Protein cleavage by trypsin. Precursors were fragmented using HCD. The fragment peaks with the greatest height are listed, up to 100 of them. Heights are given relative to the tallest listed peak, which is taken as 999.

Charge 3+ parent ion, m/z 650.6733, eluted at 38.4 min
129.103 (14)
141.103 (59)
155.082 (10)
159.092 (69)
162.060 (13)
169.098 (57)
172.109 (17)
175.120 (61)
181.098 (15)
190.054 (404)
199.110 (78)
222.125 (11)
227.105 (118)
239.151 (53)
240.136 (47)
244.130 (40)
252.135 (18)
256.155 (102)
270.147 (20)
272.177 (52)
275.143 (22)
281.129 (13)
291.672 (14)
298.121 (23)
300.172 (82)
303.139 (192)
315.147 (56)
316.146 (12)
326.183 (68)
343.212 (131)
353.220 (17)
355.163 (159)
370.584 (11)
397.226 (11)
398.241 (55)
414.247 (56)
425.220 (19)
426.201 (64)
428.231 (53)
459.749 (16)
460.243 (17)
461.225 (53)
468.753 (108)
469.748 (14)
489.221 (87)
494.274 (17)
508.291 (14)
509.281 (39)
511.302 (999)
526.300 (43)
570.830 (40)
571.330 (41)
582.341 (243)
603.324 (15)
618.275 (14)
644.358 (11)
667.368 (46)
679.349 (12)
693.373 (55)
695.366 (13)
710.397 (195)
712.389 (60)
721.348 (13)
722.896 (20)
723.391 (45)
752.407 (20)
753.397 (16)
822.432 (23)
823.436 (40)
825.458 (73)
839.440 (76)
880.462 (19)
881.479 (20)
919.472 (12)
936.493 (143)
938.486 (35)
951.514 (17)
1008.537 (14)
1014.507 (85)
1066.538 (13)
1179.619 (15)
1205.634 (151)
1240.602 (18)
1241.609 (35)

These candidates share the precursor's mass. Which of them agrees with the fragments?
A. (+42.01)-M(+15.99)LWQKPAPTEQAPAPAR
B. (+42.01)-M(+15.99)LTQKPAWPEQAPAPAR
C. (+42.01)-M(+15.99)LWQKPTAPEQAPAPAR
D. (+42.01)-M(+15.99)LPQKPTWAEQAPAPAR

C fits best. Matched b and y ions per candidate: 17 for A, 16 for B, 20 for C and 14 for D.

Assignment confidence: 0.99
Peak assignments: 141.10 (internal AP-CO), 159.09 (imm W), 162.06 (a1), 169.10 (internal AP), 172.11 (y3^2), 175.12 (y1), 181.10 (internal PT-H2O), 190.05 (b1), 199.11 (internal PT), 227.11 (internal PE), 240.14 (internal APA), 252.14 (internal PTA-H2O), 256.16 (y5^2), 270.15 (internal PTA), 272.18 (internal LW-CO), 275.14 (a2), 291.67 (y6^2), 300.17 (internal LW), 303.14 (b2), 315.15 (internal WQ), 326.18 (y3-NH3), 343.21 (y3), 355.16 (internal PEQ), 397.23 (y4-NH3), 398.24 (internal KPTA), 414.25 (y4), 425.22 (b3-CH4SO), 426.20 (internal APEQ), 428.23 (internal LWQ), 459.75 (y9-H2O^2), 460.24 (y9-NH3^2), 461.23 (a3), 468.75 (y9^2), 489.22 (b3), 494.27 (y5-NH3), 511.30 (y5), 582.34 (y6), 603.32 (y12^2), 667.37 (y13^2), 693.37 (y7-NH3), 710.40 (y7), 839.44 (y8), 919.47 (y9-NH3), 936.49 (y9), 1014.51 (b8), 1205.63 (y12), 1240.60 (b10)